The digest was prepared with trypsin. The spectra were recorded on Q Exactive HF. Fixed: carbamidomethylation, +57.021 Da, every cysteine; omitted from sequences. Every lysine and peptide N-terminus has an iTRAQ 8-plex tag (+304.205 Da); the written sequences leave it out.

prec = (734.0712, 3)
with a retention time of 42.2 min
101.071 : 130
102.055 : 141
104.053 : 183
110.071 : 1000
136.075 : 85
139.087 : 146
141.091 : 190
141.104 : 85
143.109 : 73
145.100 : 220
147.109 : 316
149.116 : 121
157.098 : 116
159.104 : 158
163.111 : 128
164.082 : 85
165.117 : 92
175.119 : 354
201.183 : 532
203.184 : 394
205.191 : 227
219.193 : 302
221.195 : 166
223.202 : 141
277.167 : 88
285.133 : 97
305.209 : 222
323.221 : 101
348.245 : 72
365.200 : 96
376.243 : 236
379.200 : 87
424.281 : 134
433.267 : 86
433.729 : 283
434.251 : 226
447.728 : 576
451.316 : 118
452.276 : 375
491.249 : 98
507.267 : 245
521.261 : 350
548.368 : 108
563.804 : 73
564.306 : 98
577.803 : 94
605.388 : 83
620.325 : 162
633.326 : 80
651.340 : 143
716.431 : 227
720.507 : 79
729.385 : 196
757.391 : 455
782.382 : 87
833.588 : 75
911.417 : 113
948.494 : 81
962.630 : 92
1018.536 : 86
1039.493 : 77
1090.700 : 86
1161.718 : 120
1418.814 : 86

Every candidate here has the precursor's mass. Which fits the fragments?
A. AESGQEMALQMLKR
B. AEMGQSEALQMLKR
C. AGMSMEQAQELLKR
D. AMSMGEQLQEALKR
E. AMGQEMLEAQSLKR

Option C, AGMSMEQAQELLKR. Matches (b and y ions) = 3 for A, 3 for B, 14 for C, 8 for D and 4 for E.

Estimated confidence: 0.99
What each peak is:
| m/z | ion |
|---|---|
| 101.071 | imm Q |
| 102.055 | imm E |
| 104.053 | imm M |
| 175.119 | y1 |
| 305.209 | tag ion |
| 376.243 | b1 |
| 433.267 | b2 |
| 564.306 | b3 |
| 633.326 | b4-18 |
| 651.340 | b4 |
| 720.507 | y3 |
| 782.382 | b5 |
| 833.588 | y4 |
| 911.417 | b6 |
| 962.630 | y5 |
| 1039.493 | b7 |
| 1090.700 | y6 |
| 1161.718 | y7 |
| 1418.814 | y9 |